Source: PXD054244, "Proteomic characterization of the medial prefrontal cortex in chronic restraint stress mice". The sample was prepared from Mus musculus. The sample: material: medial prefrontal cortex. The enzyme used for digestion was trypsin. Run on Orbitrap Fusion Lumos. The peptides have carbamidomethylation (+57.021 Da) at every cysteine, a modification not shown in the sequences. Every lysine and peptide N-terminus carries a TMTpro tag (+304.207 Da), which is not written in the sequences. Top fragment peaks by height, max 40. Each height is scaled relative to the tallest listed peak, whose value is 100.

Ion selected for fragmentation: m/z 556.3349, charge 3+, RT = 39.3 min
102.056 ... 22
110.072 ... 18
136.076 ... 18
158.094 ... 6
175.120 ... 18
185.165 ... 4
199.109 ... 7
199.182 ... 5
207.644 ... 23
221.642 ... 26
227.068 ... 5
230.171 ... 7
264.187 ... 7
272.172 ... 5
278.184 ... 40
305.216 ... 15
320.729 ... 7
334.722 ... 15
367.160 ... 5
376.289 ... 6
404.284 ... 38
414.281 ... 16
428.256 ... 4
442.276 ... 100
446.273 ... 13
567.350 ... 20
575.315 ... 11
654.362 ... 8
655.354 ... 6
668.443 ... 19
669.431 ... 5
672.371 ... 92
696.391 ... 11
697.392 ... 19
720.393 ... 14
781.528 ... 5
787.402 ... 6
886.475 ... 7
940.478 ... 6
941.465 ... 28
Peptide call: HLLLVDPEGTIR
Match confidence: very high
Lower-ranked matches: nothing close
Modified residues: only the fixed ones | Formula: C69[13C]7H128N18[15N]2O21 | Calculated monoisotopic mass: 1665.9738 Da | Mass error: +5.4 ppm | Share of listed intensity explained: 65% | Bonds covered: 9 of 11 | Protein: SHC-transforming protein 3 (Shc3, Q61120) | Location: 423-434 | Organism: Mus musculus | Stretches of unproven order: G9-I11
Matched peaks: 175.120 is y1, 446.273 is y4, 575.315 is y5, 672.371 is y6, 787.402 is y7, 886.475 is y8, 442.276 is b1, 221.642 is b1++, 278.184 is b2++, 668.443 is b3, 334.722 is b3++, 781.528 is b4, 158.094 is y1-NH3, 428.256 is y4-H2O, 654.362 is y6-H2O, 655.354 is y6-NH3, 414.281 is a1, 102.056 is imm(E), 110.072 is imm(H), 305.216 is tag ion